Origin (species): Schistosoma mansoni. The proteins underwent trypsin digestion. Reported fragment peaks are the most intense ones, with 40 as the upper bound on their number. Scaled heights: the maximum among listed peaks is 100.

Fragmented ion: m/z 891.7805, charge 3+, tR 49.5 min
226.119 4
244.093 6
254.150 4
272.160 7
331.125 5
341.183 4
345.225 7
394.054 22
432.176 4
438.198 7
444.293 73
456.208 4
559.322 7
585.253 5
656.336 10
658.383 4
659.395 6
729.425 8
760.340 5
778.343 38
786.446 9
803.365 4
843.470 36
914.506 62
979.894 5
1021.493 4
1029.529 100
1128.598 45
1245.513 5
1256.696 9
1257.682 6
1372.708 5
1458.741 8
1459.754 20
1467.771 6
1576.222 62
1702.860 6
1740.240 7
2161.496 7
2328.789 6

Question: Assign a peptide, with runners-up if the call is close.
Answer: GLTSNEIEQGSVSDKVDAGGAVDVGLR
Confidence: near certain
Other possibilities: -

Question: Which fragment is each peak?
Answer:
NE internal: 244.093
b3-H2O: 254.150
b3: 272.160
SNE internal: 331.125
b4-H2O: 341.183
y3: 345.225
TSNE internal: 432.176
y4: 444.293
b5-NH3: 456.208
y5: 559.322
b6-NH3: 585.253
y6: 658.383
y7: 729.425
y8: 786.446
y9: 843.470
y10: 914.506
y11: 1029.529
y12: 1128.598
y13: 1256.696
y15: 1458.741

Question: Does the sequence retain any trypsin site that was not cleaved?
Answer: The sequence shows 1: after K15.